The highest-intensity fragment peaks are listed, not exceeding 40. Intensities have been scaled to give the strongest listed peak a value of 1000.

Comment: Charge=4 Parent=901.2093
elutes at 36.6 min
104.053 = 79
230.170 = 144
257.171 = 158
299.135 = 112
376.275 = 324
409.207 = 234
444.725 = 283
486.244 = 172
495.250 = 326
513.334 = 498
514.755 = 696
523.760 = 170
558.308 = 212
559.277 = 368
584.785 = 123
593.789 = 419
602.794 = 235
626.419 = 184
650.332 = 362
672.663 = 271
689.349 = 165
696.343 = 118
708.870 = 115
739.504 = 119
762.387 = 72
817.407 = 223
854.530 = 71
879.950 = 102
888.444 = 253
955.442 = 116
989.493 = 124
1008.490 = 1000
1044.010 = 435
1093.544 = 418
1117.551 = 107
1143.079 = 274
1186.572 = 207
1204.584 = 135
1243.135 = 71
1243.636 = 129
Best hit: [TMT6plex]-AEQMQATGASIVVAPC[Carbamidomethyl]HNC[Carbamidomethyl]HGGLEDIIHK[TMT6plex] [99%]
Molecular formula: C147[13C]8H251N43[15N]2O47S3; Theoretical neutral mass: 3600.8005 Da; Bond coverage: 17 of 28; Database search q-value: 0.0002; Precursor neutral mass: 3600.808 Da; Order not shown by the fragments: A1-Q3, G8-A9, P15-C16, H17-E24
Fragment matches: imm(M) 104.05 | cleaved tag 230.17 | y2²⁺ 257.17 | y1 376.28 | y2 513.33 | b3 558.31 | y3 626.42 | y15³⁺ 672.66 | b4 689.35 | y16³⁺ 696.34 | y4 739.50 | y18³⁺ 762.39 | b5 817.41 | y5 854.53 | y13²⁺ 879.95 | b6 888.44 | b7 989.49 | y15²⁺ 1008.49 | y16²⁺ 1044.01 | y17²⁺ 1093.54 | b9 1117.55 | y18²⁺ 1143.08 | b10-H2O 1186.57 | b10 1204.58 | y20²⁺ 1243.14 | y20²⁺ 13C 1243.64

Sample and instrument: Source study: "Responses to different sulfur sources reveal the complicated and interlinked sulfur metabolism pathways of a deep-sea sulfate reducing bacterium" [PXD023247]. The origin of the sample is Oceanidesulfovibrio marinus. Experimental condition: run type: fraction series; strain: CS1; material: cells. Peptides were generated by digestion with trypsin. Setup: Q Exactive Plus, HCD.